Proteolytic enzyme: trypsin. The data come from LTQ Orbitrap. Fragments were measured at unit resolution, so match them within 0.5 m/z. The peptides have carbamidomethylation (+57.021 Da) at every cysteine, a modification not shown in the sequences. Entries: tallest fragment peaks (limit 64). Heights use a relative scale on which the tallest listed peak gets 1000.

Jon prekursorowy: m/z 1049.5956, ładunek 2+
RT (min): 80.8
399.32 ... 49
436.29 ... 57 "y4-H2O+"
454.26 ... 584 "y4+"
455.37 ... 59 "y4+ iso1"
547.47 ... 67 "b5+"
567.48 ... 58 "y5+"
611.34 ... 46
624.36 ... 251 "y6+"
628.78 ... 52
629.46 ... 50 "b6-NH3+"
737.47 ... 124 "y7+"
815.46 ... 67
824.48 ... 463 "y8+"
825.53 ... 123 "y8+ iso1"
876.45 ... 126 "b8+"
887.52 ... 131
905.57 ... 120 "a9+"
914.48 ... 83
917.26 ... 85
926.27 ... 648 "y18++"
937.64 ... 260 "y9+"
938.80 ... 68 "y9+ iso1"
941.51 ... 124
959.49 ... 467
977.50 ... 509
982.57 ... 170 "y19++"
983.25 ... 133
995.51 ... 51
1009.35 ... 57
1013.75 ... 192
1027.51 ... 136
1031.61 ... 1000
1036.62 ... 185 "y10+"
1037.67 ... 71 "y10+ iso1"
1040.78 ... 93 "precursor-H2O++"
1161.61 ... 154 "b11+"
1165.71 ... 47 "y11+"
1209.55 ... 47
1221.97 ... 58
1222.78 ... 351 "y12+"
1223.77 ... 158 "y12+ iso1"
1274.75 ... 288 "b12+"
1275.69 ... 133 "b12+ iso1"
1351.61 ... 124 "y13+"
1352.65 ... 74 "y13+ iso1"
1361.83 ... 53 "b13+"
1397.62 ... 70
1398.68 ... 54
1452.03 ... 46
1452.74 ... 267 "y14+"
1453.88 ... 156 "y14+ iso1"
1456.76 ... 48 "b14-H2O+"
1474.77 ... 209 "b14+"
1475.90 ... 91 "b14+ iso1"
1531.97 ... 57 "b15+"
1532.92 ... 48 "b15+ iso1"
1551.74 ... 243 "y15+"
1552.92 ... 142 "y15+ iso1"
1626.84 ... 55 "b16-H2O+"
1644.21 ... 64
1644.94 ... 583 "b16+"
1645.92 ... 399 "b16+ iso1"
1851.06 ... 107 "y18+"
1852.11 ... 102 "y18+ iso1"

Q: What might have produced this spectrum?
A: K[+6.0201]LPSDVTEGEVISLGLPFGK[+6.0201] (confidence 0.99)

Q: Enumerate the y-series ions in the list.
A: y4, y5, y6, y7, y8, y9, y10, y11, y12, y13, y14, y15, y18 and y19.